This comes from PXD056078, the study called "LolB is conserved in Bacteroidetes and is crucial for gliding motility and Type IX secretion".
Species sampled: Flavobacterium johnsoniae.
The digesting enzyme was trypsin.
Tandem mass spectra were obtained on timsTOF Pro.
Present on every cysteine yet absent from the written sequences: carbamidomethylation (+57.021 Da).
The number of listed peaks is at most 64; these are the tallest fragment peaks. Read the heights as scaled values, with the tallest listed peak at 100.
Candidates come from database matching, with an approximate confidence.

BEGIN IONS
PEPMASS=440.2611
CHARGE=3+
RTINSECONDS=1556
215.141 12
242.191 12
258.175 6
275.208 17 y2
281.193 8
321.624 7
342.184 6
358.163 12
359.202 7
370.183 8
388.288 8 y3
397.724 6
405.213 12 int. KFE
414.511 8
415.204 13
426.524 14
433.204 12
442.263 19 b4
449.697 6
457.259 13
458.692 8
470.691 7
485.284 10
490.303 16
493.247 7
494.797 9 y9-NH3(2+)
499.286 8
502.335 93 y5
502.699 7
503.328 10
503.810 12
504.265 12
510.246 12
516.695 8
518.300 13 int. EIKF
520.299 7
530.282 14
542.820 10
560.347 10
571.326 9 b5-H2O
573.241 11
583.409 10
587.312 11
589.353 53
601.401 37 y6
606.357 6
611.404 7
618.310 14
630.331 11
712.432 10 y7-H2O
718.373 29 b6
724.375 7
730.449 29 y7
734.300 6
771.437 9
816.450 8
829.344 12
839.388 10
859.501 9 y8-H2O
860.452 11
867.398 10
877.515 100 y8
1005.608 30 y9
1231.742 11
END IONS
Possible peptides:
  AEIKFEVGGIKK [0.99]
Modifications: none
Calculated monoisotopic mass: 1317.7656 Da
Mass error: -3.2 ppm
Intensity explained: 45%
Cleavages seen: 7 of 11
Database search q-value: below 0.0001
Precursor neutral mass: 1317.761 Da